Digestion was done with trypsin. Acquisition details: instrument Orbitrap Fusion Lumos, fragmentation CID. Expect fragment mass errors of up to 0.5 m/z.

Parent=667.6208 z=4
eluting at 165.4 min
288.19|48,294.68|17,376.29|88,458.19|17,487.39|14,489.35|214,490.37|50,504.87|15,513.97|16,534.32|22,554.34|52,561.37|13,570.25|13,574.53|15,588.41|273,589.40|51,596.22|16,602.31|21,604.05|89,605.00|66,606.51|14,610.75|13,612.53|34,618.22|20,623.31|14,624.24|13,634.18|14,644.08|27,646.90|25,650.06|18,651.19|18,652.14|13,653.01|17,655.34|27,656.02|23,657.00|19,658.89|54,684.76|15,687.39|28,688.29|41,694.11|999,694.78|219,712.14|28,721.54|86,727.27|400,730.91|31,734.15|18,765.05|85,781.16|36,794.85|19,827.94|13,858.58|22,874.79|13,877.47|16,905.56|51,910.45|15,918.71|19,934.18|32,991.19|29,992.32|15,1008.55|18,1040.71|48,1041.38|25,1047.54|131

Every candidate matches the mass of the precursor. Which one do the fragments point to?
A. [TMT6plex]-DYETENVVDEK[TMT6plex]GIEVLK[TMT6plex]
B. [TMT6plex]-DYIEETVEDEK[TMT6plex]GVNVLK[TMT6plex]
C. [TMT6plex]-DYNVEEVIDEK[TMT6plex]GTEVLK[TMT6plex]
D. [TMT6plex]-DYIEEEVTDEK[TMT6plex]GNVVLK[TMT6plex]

Result: D, [TMT6plex]-DYIEEEVTDEK[TMT6plex]GNVVLK[TMT6plex]. Compare the matched b and y ions: 10 for A, 11 for B, 8 for C and 15 for D.

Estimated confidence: 0.99
Peak annotations:
376.29 → y1
489.35 → y2
588.41 → y3
687.39 → y4
858.58 → y6
781.16 → y10++
727.27 → b10++
905.56 → b11++
934.18 → b12++
991.19 → b13++
1040.71 → b14++
721.54 → y9-H2O++
490.37 → y2 iso1
589.40 → y3 iso1